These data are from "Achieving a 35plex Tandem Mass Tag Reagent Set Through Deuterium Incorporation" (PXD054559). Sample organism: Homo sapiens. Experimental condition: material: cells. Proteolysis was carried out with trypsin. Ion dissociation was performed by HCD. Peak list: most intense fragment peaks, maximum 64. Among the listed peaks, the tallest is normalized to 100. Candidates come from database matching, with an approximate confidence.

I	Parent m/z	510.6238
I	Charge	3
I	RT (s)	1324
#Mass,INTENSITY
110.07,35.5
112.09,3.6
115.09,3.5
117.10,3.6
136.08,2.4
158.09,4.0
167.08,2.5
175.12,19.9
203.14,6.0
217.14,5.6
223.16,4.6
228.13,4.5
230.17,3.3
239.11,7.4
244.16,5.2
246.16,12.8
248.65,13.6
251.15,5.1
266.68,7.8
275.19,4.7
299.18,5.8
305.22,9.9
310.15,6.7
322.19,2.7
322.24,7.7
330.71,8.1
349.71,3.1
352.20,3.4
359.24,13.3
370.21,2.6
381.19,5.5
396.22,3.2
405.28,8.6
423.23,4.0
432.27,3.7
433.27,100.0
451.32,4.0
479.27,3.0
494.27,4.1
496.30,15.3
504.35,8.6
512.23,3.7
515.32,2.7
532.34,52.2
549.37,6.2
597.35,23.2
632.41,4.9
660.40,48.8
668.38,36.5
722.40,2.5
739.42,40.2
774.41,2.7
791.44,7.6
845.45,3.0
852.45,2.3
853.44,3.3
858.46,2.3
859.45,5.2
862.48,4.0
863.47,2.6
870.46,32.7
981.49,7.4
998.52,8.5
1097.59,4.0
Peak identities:
y1 +R	175.12
y2 +A	246.16
y3 +I	359.24
y4 +H	496.30
y4++	248.65
y5 +T	597.35
y5++	299.18
y6 +A	668.38
y7 +A	739.42
y7++	370.21
y8 +M	870.46
y9 +Q	998.52
y10 +V	1097.59
b1 +[+304.2071]-Q	433.27
b2 +V	532.34
b3 +Q	660.40
b4 +M	791.44
b5 +A	862.48
y1-NH3	158.09
y4-NH3	479.27
y7-NH3	722.40
y8-H2O	852.45
y8-NH3	853.44
y9-NH3	981.49
b2-NH3	515.32
b4-NH3	774.41
b5-NH3	845.45
a1	405.28
a2	504.35
a3	632.41
HI-CO internal	223.16
VQ internal	228.13
TH internal	239.11
HI internal	251.15
ATH internal	310.15
HIA internal	322.19
THI internal	352.20
AATH internal	381.19
ATHI internal	423.23
imm(H)	110.07
imm(R-NH3)	112.09
cleaved tag	305.22
Peptide: [+304.2071]-QVQMAATHIAR [99%]
Theoretical neutral mass: 1528.8469 Da; Organism: Homo sapiens; Measured neutral mass: 1528.850 Da